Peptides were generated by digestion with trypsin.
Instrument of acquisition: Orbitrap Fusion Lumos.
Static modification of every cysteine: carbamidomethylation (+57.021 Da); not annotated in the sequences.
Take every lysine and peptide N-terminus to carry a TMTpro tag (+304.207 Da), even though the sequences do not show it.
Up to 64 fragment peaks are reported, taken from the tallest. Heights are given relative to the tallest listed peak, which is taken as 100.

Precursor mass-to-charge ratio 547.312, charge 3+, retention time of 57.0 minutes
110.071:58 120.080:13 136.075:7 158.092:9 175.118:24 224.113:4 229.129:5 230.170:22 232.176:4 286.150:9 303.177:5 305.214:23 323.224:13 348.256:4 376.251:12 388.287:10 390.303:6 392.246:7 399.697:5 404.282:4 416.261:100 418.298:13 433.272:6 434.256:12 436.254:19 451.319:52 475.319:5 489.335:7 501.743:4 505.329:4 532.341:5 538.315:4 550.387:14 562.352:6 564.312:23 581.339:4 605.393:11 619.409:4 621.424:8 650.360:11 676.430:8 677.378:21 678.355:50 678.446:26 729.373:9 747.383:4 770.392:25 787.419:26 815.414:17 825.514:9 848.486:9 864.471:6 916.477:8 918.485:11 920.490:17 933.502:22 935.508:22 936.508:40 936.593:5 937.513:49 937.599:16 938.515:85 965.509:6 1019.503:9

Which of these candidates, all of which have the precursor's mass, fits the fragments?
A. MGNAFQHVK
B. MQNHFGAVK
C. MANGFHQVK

Choice B, MQNHFGAVK.

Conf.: almost certain
Marked peaks: imm(H) at 110.071; imm(F) at 120.080; intact tag at 305.214; b4-NH3(2+) at 399.697; b1 at 436.254; y1 at 451.319; b6-NH3(2+) at 501.743; y2 at 550.387; b2 at 564.312; y3 at 621.424; a3 at 650.360; b3 at 678.355; y4 at 678.446; a4 at 787.419; b4 at 815.414; y5 at 825.514; b6 at 1019.503
Likely also present: SIGDLGAR, 2+, precursor 546.82. Ions: y1 at 175.118; y3 at 303.177; y4 at 416.261; b2 at 505.329; b3 at 562.352; b4 at 677.378